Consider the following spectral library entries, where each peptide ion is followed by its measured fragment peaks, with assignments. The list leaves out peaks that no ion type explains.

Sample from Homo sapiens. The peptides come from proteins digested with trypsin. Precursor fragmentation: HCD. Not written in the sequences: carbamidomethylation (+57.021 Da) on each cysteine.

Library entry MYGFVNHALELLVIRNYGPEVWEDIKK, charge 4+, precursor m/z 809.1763
	129.102 : 18 <y1-H2O>
	136.076 : 12 <Y immonium>
	147.113 : 7 <y1>
	159.092 : 8 <W immonium>
	267.116 : 100 <a2>
	275.208 : 12 <y2>
	295.111 : 24 <b2>
	352.133 : 11 <b3>
	388.292 : 12 <y3>
	503.320 : 7 <y4>
	572.305 : 7 <y9++>
	632.362 : 12 <y5>
	638.312 : 7 <b11++>
	818.440 : 23 <y6>
	873.966 : 16 <y14++>
	879.479 : 10 <y22+++>
	912.501 : 9 <y23+++>
	917.509 : 10 <y7>
	923.498 : 27 <y15++>
	961.523 : 8 <y24+++>
	980.044 : 18 <y16++>
	980.538 : 87 <y25+++>
	1034.888 : 35 <y26+++>
	1046.050 : 12 <b18++>
	1101.104 : 11 <y18++>
	1157.644 : 11 <y19++>
	1159.107 : 15 <b20++>
	1162.538 : 11 <b10>
	1193.172 : 14 <y20++>
	1208.635 : 6 <b21++>
	1275.629 : 7 <b11>
Match probability: 99%

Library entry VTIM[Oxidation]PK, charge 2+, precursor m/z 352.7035
	129.102 : 7 <y1-H2O>
	147.113 : 6 <y1>
	173.128 : 47 <a2>
	201.124 : 24 <b2>
	226.155 : 9 <y2-H2O>
	244.165 : 100 <y2>
	327.203 : 21 <y3-CH4SO>
	362.172 : 6 <int(TIM[Oxidation])>
	391.201 : 32 <y3>
	440.286 : 10 <y4-CH4SO>
	504.284 : 51 <y4>
	541.335 : 62 <y5-CH4SO>
	605.331 : 99 <y5>
Match probability: 99%

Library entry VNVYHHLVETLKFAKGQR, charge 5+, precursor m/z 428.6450
	110.072 : 34 <H immonium>
	120.082 : 13 <F immonium>
	136.077 : 27 <Y immonium>
	175.120 : 18 <y1>
	186.125 : 46 <a2>
	197.093 : 17 <b2-NH3>
	214.120 : 30 <b2>
	223.157 : 11 <int(HL-CO)>
	251.152 : 26 <int(HL)>
	273.137 : 9 <int(YH-CO)>
	275.127 : 15 <int(HH)>
	301.132 : 54 <int(YH)>
	353.706 : 11 <y6++>
	360.201 : 48 <y3>
	417.755 : 13 <y7++>
	438.191 : 13 <int(YHH)>
	488.298 : 36 <y4>
	524.820 : 13 <y9++>
	559.335 : 61 <y5>
	589.343 : 14 <y10++>
	695.418 : 12 <y12++>
	706.404 : 100 <y6>
	763.950 : 16 <y13++>
	834.502 : 23 <y7>
Match probability: 99%

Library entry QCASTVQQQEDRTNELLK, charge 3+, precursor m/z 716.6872
	101.072 : 14 <a1>
	129.103 : 24 <y1-H2O>
	130.087 : 16 <y1-NH3>
	147.114 : 29 <y1>
	260.198 : 19 <y2>
	271.088 : 8 <b2-H2O>
	272.070 : 42 <b2-NH3>
	289.098 : 13 <b2>
	343.108 : 35 <b3-NH3>
	373.282 : 8 <y3>
	623.323 : 8 <y10++>
	687.358 : 18 <y11++>
	710.682 : 100 <prec-H2O+++>
	742.871 : 18 <y12-NH3++>
	751.386 : 37 <y12++>
	800.919 : 26 <y13++>
	801.420 : 32 <y13++ isotope>
	851.443 : 32 <y14++>
	879.380 : 13 <b15-H2O++>
	879.883 : 21 <b15-NH3++>
	894.961 : 45 <y15++>
	930.480 : 45 <y16++>
	935.928 : 14 <b16-H2O++>
	1010.499 : 8 <y17++>
Match probability: 99%

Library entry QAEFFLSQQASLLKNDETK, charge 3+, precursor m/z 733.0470
	101.072 : 23 <a1>
	102.056 : 14 <E immonium>
	120.081 : 100 <F immonium>
	129.103 : 19 <y1-H2O>
	147.113 : 14 <y1>
	172.109 : 20 <a2>
	182.093 : 12 <b2-H2O>
	183.077 : 15 <b2-NH3>
	200.104 : 21 <b2>
	216.099 : 11 <int(SQ)>
	248.161 : 24 <y2>
	249.124 : 21 <int(EF-CO)>
	277.119 : 11 <int(EF)>
	312.120 : 23 <b3-NH3>
	329.147 : 15 <b3>
	459.189 : 27 <b4-NH3>
	605.269 : 13 <b5-H2O>
	718.359 : 14 <b6-H2O>
	727.041 : 36 <prec-H2O+++>
	727.376 : 54 <prec-NH3+++>
	731.383 : 49 <y13++>
	787.925 : 43 <y14++>
	847.456 : 19 <y7>
	861.462 : 30 <y15++>
	861.960 : 40 <y15++ isotope>
	934.991 : 11 <y16++>
	935.494 : 22 <y16++ isotope>
	1047.575 : 26 <y9>
	1118.609 : 21 <y10>
Match probability: 99%

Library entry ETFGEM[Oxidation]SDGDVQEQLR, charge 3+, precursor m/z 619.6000
	120.081 : 26 <F immonium>
	175.119 : 21 <y1>
	187.071 : 7 <int(GE)>
	213.087 : 10 <b2-H2O>
	228.135 : 5 <int(VQ)>
	288.203 : 13 <y2>
	328.180 : 12 <y5-H2O++>
	334.106 : 13 <int(GEM[Oxidation])>
	334.141 : 6 <int(FGE)>
	337.185 : 5 <y5++>
	360.157 : 7 <b3-H2O>
	416.262 : 24 <y3>
	417.176 : 6 <b4-H2O>
	481.174 : 8 <int(FGEM[Oxidation])>
	545.305 : 73 <y4>
	546.220 : 10 <b5-H2O>
	655.353 : 7 <y5-H2O>
	656.337 : 29 <y5-NH3>
	673.363 : 100 <y5>
	693.251 : 10 <b6-H2O>
	711.262 : 5 <b6>
	772.433 : 23 <y6>
	887.462 : 6 <y7>
	944.478 : 18 <y8>
	1059.515 : 4 <y9>
	1085.370 : 16 <b10>
	1146.536 : 6 <y10>
Match probability: 90%